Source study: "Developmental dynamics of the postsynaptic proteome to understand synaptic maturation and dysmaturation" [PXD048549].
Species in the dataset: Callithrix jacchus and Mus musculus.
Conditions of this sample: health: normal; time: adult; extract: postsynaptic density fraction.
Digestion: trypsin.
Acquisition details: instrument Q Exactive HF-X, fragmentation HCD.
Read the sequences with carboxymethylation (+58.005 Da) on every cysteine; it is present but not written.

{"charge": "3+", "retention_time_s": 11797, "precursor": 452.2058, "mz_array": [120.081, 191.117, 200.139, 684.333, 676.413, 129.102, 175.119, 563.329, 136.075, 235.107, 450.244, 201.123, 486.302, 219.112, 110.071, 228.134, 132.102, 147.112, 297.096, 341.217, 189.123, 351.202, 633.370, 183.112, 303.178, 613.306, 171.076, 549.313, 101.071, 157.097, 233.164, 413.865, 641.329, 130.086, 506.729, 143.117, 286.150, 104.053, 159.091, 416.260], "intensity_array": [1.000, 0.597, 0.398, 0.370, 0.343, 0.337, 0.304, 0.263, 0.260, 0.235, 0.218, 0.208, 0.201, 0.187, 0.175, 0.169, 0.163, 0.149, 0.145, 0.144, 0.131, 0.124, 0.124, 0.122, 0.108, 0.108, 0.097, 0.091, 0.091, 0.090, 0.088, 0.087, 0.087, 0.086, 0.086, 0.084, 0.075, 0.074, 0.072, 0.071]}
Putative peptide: DLNPDVNVFQR with a calcium ion in place of two protons (+37.947 Da) (unlocalised), probability 75%; or another sequence or form, probability 25%
Peak labels:
* 101.071 = immonium Q
* 120.081 = immonium F
* 175.119 = y1
* 201.123 = a2
* 286.150 = y2-NH3
* 303.178 = y2
* 413.865 = y10³⁺
* 450.244 = y3
* 506.729 = y8²⁺
* 549.313 = y4